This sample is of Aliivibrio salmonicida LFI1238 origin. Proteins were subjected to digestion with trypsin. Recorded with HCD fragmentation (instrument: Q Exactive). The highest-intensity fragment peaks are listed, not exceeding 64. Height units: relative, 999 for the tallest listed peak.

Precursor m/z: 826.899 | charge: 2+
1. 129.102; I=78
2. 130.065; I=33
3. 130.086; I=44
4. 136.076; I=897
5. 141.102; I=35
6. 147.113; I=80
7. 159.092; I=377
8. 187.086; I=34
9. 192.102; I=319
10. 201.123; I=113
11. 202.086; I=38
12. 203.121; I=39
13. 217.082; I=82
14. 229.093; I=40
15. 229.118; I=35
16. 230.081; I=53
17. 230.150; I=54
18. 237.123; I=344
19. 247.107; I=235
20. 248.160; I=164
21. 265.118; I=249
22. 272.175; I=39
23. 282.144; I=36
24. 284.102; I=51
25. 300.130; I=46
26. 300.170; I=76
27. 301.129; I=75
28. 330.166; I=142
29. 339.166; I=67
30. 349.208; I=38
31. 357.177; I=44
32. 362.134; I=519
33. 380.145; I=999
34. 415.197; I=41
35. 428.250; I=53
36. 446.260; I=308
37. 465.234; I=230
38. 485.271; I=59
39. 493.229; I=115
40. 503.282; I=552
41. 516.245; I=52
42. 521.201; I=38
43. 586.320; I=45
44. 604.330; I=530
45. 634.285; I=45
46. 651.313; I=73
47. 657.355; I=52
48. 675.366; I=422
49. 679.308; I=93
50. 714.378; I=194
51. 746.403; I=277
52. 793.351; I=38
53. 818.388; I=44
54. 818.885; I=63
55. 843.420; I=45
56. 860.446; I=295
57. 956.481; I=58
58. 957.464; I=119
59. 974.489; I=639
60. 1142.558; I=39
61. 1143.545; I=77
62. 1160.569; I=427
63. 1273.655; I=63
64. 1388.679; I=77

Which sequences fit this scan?
YTDLWNNAATGPTTK 0.99

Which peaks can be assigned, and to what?
y1-18 at 129.10; y1-17 at 130.09; imm(Y) at 136.08; y1 at 147.11; imm(W) at 159.09; int. DL-28 at 201.12; int. TD at 217.08; int. NN at 229.09; int. DL at 229.12; y2-18 at 230.15; a2 at 237.12; b2-18 at 247.11; y2 at 248.16; b2 at 265.12; int. LW-28 at 272.18; int. NNA at 300.13; int. LW at 300.17; int. WN at 301.13; int. TDL at 330.17; y3 at 349.21; int. TGPT at 357.18; b3-18 at 362.13; b3 at 380.15; int. DLW at 415.20; y4-18 at 428.25; y4 at 446.26; a4 at 465.23; y5-18 at 485.27; b4 at 493.23; y5 at 503.28; int. TDLW at 516.25; y6-18 at 586.32; y6 at 604.33; a5 at 651.31; y7-18 at 657.36; y7 at 675.37; b5 at 679.31; y8 at 746.40; b6 at 793.35; prec-17^2 at 818.39; prec-17^2 isotope at 818.89; y9-17 at 843.42; y9 at 860.45; y10-18 at 956.48; y10-17 at 957.46; y10 at 974.49; y11-18 at 1142.56; y11-17 at 1143.55; y11 at 1160.57; y12 at 1273.66; y13 at 1388.68

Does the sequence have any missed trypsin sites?
None.

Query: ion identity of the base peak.
mz=380.145; ion=b3; description=the first 3 residues (YTD), charge 1+

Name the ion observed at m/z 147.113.
The peak at m/z 147.113 is assigned to y1, which represents the last residue (K), charge 1+.

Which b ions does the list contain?
b2, b3, b4, b5 and b6.